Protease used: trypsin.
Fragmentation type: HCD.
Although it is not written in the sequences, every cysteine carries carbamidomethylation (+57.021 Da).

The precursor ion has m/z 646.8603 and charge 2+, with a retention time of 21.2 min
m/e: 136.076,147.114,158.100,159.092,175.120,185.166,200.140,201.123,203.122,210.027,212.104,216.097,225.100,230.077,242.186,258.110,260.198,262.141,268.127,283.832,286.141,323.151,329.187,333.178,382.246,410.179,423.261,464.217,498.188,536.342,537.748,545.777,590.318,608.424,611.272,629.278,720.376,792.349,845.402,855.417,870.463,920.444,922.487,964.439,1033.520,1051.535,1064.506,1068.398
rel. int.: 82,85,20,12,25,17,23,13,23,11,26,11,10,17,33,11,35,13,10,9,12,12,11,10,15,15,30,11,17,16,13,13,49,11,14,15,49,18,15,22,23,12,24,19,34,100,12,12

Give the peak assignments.
m/z 147.114: y1 +K
m/z 260.198: y2 +I
m/z 423.261: y3 +Y
m/z 536.342: y4 +I
m/z 922.487: y7 +EQE
m/z 1051.535: y8 +E
m/z 590.318: y9++ +K
m/z 242.186: b2 +LK
m/z 870.463: b7
m/z 1033.520: b8 +Y
m/z 258.110: int EQ
m/z 136.076: immonium Y

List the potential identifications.
LKEEQEIYIK
Estimated probability: 0.99

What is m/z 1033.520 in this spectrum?
Assignment for m/z 1033.520: b8, i.e. the first 8 residues (LKEEQEIY), charge 1+.

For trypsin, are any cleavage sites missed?
Uncut after K2; total 1.

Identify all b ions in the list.
b2, b7 and b8.

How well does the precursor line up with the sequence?
theoretical_mz=646.8585; error=+2.8 ppm.